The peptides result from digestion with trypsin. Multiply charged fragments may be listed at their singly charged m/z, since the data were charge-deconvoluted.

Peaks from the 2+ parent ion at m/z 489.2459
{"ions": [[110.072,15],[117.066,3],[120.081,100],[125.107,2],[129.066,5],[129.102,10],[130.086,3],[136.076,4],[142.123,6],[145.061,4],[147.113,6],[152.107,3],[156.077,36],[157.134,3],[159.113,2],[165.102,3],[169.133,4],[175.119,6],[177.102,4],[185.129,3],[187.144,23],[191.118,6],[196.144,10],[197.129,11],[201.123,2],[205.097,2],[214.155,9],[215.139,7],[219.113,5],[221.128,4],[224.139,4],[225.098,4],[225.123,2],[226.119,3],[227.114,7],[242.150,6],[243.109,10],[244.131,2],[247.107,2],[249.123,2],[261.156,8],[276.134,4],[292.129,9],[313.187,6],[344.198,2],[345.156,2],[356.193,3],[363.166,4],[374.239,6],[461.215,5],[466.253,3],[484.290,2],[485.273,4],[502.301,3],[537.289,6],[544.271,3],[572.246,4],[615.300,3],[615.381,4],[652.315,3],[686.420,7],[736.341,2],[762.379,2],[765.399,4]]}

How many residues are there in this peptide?
Residues: 8.

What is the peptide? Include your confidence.
#1 QIFQSFAH	95%

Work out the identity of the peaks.
110.072 -> imm. H | 120.081 -> imm. F | 156.077 -> y1 | 191.118 -> FA-CO internal | 214.155 -> a2 | 219.113 -> FA internal | 224.139 -> b2-H2O | 225.123 -> b2-NH3 | 227.114 -> y2 | 242.150 -> b2 | 276.134 -> FQ internal | 345.156 -> FQS-H2O internal | 363.166 -> FQS internal | 461.215 -> y4 | 572.246 -> y5-NH3 | 736.341 -> y6

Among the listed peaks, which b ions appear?
b2.

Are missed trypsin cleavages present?
Count: 0.